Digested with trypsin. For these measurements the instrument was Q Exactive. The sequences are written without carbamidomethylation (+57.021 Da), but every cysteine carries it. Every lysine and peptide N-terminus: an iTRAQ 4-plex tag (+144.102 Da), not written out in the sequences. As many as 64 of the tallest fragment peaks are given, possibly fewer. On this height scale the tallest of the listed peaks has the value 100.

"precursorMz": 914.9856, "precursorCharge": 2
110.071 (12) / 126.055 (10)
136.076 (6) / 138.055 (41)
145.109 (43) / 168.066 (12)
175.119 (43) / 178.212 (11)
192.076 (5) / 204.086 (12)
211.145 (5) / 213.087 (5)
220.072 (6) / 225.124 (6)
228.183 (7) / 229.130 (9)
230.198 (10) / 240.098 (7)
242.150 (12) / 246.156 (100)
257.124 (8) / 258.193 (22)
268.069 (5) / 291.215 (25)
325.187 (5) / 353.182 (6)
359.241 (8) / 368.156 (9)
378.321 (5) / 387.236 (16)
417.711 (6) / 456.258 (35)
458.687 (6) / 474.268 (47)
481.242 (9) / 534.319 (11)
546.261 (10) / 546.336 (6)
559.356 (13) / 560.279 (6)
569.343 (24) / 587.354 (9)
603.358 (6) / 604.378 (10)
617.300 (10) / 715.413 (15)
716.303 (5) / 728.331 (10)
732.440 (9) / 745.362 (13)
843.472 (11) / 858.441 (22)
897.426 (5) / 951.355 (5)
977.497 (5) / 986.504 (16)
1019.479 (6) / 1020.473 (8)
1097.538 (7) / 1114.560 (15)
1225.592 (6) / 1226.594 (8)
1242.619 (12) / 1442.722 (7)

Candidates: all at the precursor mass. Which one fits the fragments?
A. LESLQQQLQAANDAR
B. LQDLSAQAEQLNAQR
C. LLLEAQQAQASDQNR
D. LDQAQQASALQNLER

Candidate A. Match counts for b and y ions: 16 for A, 3 for B, 2 for C and 4 for D.

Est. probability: 99%
Peak labels: y1 = 175.119; y2 = 246.156; y5 = 546.261; y6 = 617.300; y7 = 745.362; y8 = 858.441; y9 = 986.504; y10 = 1114.560; y11 = 1242.619; y13 = 1442.722; b1 = 258.193; b2 = 387.236; b3 = 474.268; b4 = 587.354; b5 = 715.413; b6 = 843.472; y2-NH3 = 229.130; y7-NH3 = 728.331; y10-NH3 = 1097.538; y11-NH3 = 1225.592; b3-H2O = 456.258; b4-H2O = 569.343; a1 = 230.198; a2 = 359.241; a4 = 559.356; internal LQ = 242.150; internal QQ = 257.124; intact tag = 145.109; y11-NH3 M+1 = 1226.594